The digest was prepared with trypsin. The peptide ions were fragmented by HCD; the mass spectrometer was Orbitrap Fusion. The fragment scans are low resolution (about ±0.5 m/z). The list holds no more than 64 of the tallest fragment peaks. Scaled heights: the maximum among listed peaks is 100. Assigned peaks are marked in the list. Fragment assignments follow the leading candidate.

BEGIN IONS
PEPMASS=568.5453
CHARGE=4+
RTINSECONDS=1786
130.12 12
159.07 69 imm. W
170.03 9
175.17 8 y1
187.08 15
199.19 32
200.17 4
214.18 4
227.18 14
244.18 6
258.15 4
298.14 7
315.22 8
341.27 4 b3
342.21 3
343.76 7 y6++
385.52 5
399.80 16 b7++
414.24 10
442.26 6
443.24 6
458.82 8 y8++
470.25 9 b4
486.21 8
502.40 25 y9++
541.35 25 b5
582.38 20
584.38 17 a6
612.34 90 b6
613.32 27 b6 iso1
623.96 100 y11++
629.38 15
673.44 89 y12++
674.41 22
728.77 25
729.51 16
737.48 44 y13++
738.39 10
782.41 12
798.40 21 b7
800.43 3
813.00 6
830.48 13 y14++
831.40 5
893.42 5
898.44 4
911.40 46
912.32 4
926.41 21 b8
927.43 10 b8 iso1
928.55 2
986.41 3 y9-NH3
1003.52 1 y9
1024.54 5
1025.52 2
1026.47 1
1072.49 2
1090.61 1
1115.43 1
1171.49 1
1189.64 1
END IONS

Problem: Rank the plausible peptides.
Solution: RIAEAAWQVNESTENIGARR 99%

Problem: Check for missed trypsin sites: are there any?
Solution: Count: 2. Location: after R1 and R19.

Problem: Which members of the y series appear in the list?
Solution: y1, y6, y8, y9, y11, y12, y13 and y14.